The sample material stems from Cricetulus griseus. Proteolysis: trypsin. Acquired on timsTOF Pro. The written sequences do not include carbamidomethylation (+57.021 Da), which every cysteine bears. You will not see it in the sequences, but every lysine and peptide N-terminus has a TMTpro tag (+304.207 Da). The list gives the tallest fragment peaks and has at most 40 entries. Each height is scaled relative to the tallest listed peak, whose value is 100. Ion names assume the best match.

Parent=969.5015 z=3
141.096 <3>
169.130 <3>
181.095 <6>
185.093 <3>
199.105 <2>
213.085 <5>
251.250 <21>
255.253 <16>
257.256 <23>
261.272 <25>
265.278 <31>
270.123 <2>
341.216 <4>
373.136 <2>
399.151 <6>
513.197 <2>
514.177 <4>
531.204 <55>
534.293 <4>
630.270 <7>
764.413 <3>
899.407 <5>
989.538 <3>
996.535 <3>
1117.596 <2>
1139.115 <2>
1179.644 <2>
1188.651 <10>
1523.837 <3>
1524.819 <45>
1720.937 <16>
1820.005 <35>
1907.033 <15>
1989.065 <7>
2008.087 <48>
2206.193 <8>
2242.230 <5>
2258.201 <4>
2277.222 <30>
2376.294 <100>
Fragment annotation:
| m/z | ion |
|---|---|
| 185.09 | internal-PD-CO |
| 213.09 | internal-PD |
| 399.15 | internal-PDGE |
| 513.20 | y(5)-H2O |
| 514.18 | y(5)-NH3 |
| 531.20 | y(5) |
| 630.27 | y(6) |
| 899.41 | y(9) |
| 1139.12 | b(17)^2+ |
| 1179.64 | b(18)-H2O^2+ |
| 1188.65 | b(18)^2+ |
| 1524.82 | b(9) |
| 1720.94 | b(11) |
| 1820.01 | b(12) |
| 1907.03 | b(13) |
| 2008.09 | b(14) |
| 2206.19 | b(16) |
| 2277.22 | b(17) |
| 2376.29 | b(18) |
Best candidate: GGDNVSEEKPVVSTPTAVPDGEN (probable, 90%)
Modified residues: only the fixed ones | Chemical formula: C111[13C]14H202N28[15N]4O46 | Calculated monoisotopic mass: 2905.4802 Da | Error: +0.8 ppm | Matched intensity: 70% | Backbone bonds with an ion: 8 of 22 | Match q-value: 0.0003 | Source protein: Thioredoxin-related transmembrane protein 2 (Tmx2, G3HRH4) | Organism: Cricetulus griseus | Observed mass: 2905.483 Da | Specificity: one end was not made by the enzyme